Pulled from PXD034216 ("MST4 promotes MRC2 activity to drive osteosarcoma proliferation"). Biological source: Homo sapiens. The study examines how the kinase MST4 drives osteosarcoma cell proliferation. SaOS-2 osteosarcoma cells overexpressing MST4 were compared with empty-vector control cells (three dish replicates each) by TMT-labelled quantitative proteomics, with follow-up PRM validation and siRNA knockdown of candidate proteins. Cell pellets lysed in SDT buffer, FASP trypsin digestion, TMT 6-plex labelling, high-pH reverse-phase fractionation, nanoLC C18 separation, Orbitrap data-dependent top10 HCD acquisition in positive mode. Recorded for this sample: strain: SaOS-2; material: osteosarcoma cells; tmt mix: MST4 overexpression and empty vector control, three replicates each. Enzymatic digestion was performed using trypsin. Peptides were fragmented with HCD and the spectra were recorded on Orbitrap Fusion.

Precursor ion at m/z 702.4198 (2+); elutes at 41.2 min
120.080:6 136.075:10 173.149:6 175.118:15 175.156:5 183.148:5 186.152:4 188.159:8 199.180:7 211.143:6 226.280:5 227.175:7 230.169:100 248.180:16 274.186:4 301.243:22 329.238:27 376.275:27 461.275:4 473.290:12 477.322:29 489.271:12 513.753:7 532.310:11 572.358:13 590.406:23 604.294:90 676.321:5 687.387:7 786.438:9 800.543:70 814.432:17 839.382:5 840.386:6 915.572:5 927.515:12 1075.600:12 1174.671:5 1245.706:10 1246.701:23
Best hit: (+229.16)-VC(+57.02)N(+0.98)PIITK(+229.16) (high, 99%)
Mods: a TMT 6/10/11-plex tag on the N-terminus, carbamidomethylation on C2, deamidation on N3 and a TMT 6/10/11-plex tag on K8 | Theoretical neutral mass: 1402.8260 Da | Precursor mass error: -0.7 ppm | Share of listed intensity explained: 73% | Bond coverage: 6 of 7 | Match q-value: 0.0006 | Organism: Homo sapiens | Order taken from the database: P4-I5
Assignments:
183.15 → int(PI-CO)
199.18 → int(II-CO)
211.14 → int(PI)
227.18 → int(II)
230.17 → cleaved tag
301.24 → a1
329.24 → b1
376.28 → y1
461.28 → a2
477.32 → y2
489.27 → b2
590.41 → y3
604.29 → b3
786.44 → a5
800.54 → y5
814.43 → b5
915.57 → y6
927.52 → b6
1075.60 → y7